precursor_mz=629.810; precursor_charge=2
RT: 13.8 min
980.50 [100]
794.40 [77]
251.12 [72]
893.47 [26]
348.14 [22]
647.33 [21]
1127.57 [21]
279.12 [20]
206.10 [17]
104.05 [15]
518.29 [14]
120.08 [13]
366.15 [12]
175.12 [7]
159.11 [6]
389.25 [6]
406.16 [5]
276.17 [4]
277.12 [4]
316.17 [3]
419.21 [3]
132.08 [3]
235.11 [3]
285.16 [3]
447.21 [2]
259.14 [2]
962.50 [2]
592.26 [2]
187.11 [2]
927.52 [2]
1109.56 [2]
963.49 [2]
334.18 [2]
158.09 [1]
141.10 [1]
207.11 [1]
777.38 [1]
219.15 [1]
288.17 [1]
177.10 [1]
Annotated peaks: 980.50 = y8, 794.40 = y6, 251.12 = a2, 893.47 = y7, 348.14 = b3-H2O, 647.33 = y5, 1127.57 = y9, 279.12 = b2, 104.05 = Imm-M, 518.29 = y4, 120.08 = Imm-F, 366.15 = b3, 175.12 = y1, 159.11 = SV-CO internal, 389.25 = y3, 406.16 = FEE internal, 276.17 = y2, 277.12 = FE internal, 316.17 = FSV-H2O internal, 235.11 = FS internal, 447.21 = b4-H2O, 259.14 = y2-NH3, 962.50 = y8-H2O, 187.11 = SV internal, 1109.56 = y9-H2O, 334.18 = FSV internal, 158.09 = y1-NH3, 207.11 = FS-CO internal, 777.38 = y6-NH3
Assignment: MFSVFEEITR (confidence 99%)
PTMs: none; Calculated mass: 1257.6064 Da; Explained intensity: 93%; Cleavages seen: 9 of 9; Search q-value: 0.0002

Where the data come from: The sample: material: cells. The proteins were cleaved with trypsin. Note that the instrument was Orbitrap Fusion Lumos.